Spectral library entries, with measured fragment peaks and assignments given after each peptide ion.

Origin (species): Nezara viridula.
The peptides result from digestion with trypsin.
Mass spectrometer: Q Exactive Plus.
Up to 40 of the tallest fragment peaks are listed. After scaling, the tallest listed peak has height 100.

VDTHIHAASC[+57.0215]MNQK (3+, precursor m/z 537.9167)
moz 129.102 | height 100 | ann y1-18;
moz 136.076 | height 42;
moz 147.113 | height 46 | ann y1;
moz 169.097 | height 36;
moz 187.108 | height 39 | ann a2;
moz 215.102 | height 39 | ann b2;
moz 234.144 | height 37;
moz 239.114 | height 31;
moz 249.159 | height 38;
moz 258.145 | height 26 | ann y2-17;
moz 299.061 | height 78;
moz 301.059 | height 44;
moz 338.182 | height 29;
moz 352.181 | height 53 | ann b6^2;
moz 354.141 | height 52 | ann int(DTH);
moz 387.699 | height 45 | ann b7^2;
moz 416.037 | height 31;
moz 467.226 | height 33 | ann int(DTHI);
moz 547.245 | height 28;
moz 551.231 | height 47;
moz 628.339 | height 34;
moz 648.800 | height 28 | ann y11^2;
moz 649.310 | height 39;
moz 650.299 | height 84;
moz 680.283 | height 32 | ann y5;
moz 699.322 | height 49 | ann y12^2;
moz 700.364 | height 47;
moz 748.864 | height 27;
moz 749.361 | height 27;
moz 756.838 | height 71 | ann y13^2;
moz 757.342 | height 74 | ann y13^2+i;
moz 757.869 | height 35;
moz 767.315 | height 67 | ann y6;
moz 799.390 | height 46;
moz 833.390 | height 35;
moz 838.356 | height 53 | ann y7;
moz 843.422 | height 28;
moz 861.428 | height 40;
moz 909.390 | height 65 | ann y8;
moz 1046.453 | height 71 | ann y9
ID confidence: 0.99

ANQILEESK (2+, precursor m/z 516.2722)
moz 74.061 | height 10;
moz 84.045 | height 22 | ann imm. E-18;
moz 84.081 | height 17 | ann imm. K-17;
moz 86.097 | height 43 | ann imm. L/I;
moz 101.071 | height 48 | ann imm. Q;
moz 129.102 | height 30 | ann y1-18;
moz 130.086 | height 28 | ann y1-17;
moz 136.076 | height 10;
moz 141.066 | height 17;
moz 147.113 | height 30 | ann y1;
moz 169.060 | height 25 | ann b2-17;
moz 175.107 | height 18;
moz 175.119 | height 14;
moz 186.087 | height 37 | ann b2;
moz 197.129 | height 8;
moz 203.099 | height 8;
moz 234.145 | height 42 | ann y2;
moz 243.108 | height 12 | ann int(NQ);
moz 243.134 | height 8 | ann int(LE);
moz 297.119 | height 15 | ann b3-17;
moz 310.176 | height 11;
moz 314.145 | height 35 | ann b3;
moz 345.176 | height 20 | ann y3-18;
moz 363.187 | height 20 | ann y3;
moz 365.181 | height 35;
moz 382.209 | height 13;
moz 409.219 | height 9 | ann b4-18;
moz 414.726 | height 22 | ann y7-18^2;
moz 416.240 | height 9;
moz 466.762 | height 10;
moz 474.219 | height 13 | ann y4-18;
moz 486.271 | height 9;
moz 492.230 | height 31 | ann y4;
moz 498.277 | height 9;
moz 605.314 | height 100 | ann y5;
moz 718.397 | height 52 | ann y6;
moz 730.423 | height 9;
moz 829.429 | height 15 | ann y7-17;
moz 831.472 | height 20;
moz 846.458 | height 17 | ann y7
ID confidence: 0.99

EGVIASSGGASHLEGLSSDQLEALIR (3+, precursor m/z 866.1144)
moz 187.071 | height 44 | ann b2;
moz 240.134 | height 26;
moz 258.145 | height 10 | ann a3;
moz 268.129 | height 16 | ann b3-18;
moz 286.139 | height 75 | ann b3;
moz 288.202 | height 11 | ann y2;
moz 353.218 | height 23;
moz 357.176 | height 19 | ann int(DQL);
moz 371.228 | height 10 | ann int(VIAS);
moz 381.212 | height 27 | ann b4-18;
moz 442.266 | height 10 | ann a5;
moz 452.249 | height 11 | ann b5-18;
moz 470.258 | height 8 | ann b5;
moz 472.324 | height 18 | ann y4;
moz 601.366 | height 20 | ann y5;
moz 714.451 | height 15 | ann y6;
moz 768.365 | height 10;
moz 826.364 | height 9;
moz 840.947 | height 13 | ann y15^2;
moz 842.508 | height 24 | ann y7;
moz 884.463 | height 8 | ann y16^2;
moz 897.404 | height 11;
moz 957.533 | height 13 | ann y8;
moz 977.011 | height 18 | ann y19^2;
moz 1011.509 | height 9 | ann y20-18^2;
moz 1020.517 | height 36 | ann y20^2;
moz 1044.566 | height 19 | ann y9;
moz 1055.037 | height 11 | ann y21-18^2;
moz 1055.526 | height 10 | ann y21-17^2;
moz 1064.037 | height 76 | ann y21^2;
moz 1067.512 | height 8;
moz 1090.553 | height 14 | ann y22-18^2;
moz 1099.555 | height 100 | ann y22^2;
moz 1131.600 | height 46 | ann y10;
moz 1148.563 | height 8 | ann b13-18;
moz 1156.092 | height 39 | ann y23^2;
moz 1235.583 | height 10;
moz 1301.703 | height 33 | ann y12;
moz 1430.745 | height 32 | ann y13;
moz 1543.844 | height 17
ID confidence: 0.99

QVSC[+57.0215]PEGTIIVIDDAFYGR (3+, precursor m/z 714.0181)
moz 175.119 | height 7 | ann y1;
moz 183.113 | height 9;
moz 185.165 | height 18 | ann int(IV-28);
moz 200.139 | height 9 | ann a2;
moz 213.160 | height 13 | ann int(IV);
moz 227.103 | height 5 | ann int(PE);
moz 228.134 | height 8 | ann b2;
moz 232.140 | height 11 | ann y2;
moz 284.123 | height 5 | ann int(PEG);
moz 344.145 | height 6 | ann int(IDD);
moz 349.150 | height 5;
moz 367.160 | height 10;
moz 385.172 | height 4 | ann int(PEGT);
moz 395.203 | height 18 | ann y3;
moz 412.172 | height 6;
moz 421.178 | height 14;
moz 430.184 | height 9;
moz 457.183 | height 4 | ann b4-18;
moz 475.195 | height 6 | ann b4;
moz 477.721 | height 20;
moz 486.725 | height 10;
moz 542.272 | height 24 | ann y4;
moz 611.341 | height 6 | ann int(PEGTII);
moz 613.308 | height 43 | ann y5;
moz 701.290 | height 5 | ann b6;
moz 728.335 | height 49 | ann y6;
moz 823.342 | height 6;
moz 824.325 | height 10;
moz 841.349 | height 32 | ann b8-18;
moz 843.361 | height 100 | ann y7;
moz 859.360 | height 26 | ann b8;
moz 937.408 | height 8;
moz 954.431 | height 26 | ann b9-18;
moz 956.445 | height 99 | ann y8;
moz 972.444 | height 33 | ann b9;
moz 1055.515 | height 67 | ann y9;
moz 1067.526 | height 11 | ann b10-18;
moz 1085.517 | height 14;
moz 1168.597 | height 34 | ann y10;
moz 1184.596 | height 5 | ann b11
ID confidence: 0.99

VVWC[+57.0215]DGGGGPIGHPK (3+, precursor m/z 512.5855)
moz 110.071 | height 30 | ann imm. H;
moz 120.081 | height 8;
moz 127.086 | height 8;
moz 129.102 | height 21 | ann y1-18;
moz 130.065 | height 7;
moz 130.086 | height 9 | ann y1-17;
moz 136.075 | height 55;
moz 147.113 | height 18 | ann y1;
moz 159.091 | height 59 | ann imm. W;
moz 170.060 | height 7;
moz 171.149 | height 100 | ann a2;
moz 183.149 | height 8;
moz 193.097 | height 10;
moz 199.144 | height 26 | ann b2;
moz 204.112 | height 8;
moz 221.092 | height 43;
moz 226.154 | height 13 | ann y2-18;
moz 244.165 | height 62 | ann y2;
moz 247.108 | height 16;
moz 293.112 | height 28;
moz 319.120 | height 9 | ann int(WC[+57.0215]-28);
moz 322.139 | height 7;
moz 324.694 | height 30 | ann y6^2;
moz 329.156 | height 14;
moz 347.115 | height 14 | ann int(WC[+57.0215]);
moz 350.134 | height 76;
moz 438.245 | height 34 | ann y4;
moz 442.241 | height 15;
moz 551.330 | height 13 | ann y5;
moz 576.267 | height 19 | ann y12^2;
moz 648.380 | height 22 | ann y6;
moz 660.794 | height 28 | ann y13-17^2;
moz 669.304 | height 20 | ann y13^2;
moz 705.402 | height 8 | ann y7;
moz 748.334 | height 8;
moz 762.429 | height 12 | ann y8;
moz 819.441 | height 7 | ann y9;
moz 876.466 | height 22 | ann y10;
moz 991.493 | height 36 | ann y11;
moz 1151.534 | height 13 | ann y12
ID confidence: 0.99